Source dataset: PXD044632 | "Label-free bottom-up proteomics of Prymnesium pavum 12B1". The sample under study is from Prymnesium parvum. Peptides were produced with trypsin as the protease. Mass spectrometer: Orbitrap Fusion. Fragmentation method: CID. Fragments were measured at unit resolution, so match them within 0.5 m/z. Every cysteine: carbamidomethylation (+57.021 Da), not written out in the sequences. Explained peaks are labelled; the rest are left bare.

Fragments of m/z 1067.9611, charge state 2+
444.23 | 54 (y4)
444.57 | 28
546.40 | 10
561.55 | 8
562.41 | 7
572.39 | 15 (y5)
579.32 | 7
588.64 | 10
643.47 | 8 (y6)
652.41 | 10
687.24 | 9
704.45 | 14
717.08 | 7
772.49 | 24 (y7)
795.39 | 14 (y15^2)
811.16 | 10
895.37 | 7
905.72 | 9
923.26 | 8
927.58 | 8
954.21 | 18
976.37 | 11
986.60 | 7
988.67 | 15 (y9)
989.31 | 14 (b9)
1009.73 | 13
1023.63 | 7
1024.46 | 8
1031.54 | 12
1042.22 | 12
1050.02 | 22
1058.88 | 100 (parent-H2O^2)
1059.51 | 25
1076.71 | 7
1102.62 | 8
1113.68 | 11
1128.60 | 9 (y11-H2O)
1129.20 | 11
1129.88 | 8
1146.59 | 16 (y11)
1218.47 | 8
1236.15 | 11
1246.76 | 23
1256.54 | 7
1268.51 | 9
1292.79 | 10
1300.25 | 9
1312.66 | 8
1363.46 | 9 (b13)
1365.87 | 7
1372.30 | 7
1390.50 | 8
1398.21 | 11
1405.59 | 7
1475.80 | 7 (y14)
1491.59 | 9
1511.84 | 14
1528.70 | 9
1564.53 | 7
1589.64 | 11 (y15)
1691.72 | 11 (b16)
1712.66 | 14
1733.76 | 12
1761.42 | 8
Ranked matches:
1. EATEDNEAEASSEEAKPAEK, probability 90%
Elemental formula: C85H135N23O41 | Precursor error: -5.1 ppm | Cleavages seen: 8 of 19 | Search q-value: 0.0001 | Protein match: Membrane insertase YidC/Oxa/ALB C-terminal domain-containing protein (AB1Y20_006672, A0AB34IZI5) | Protein positions: 364-383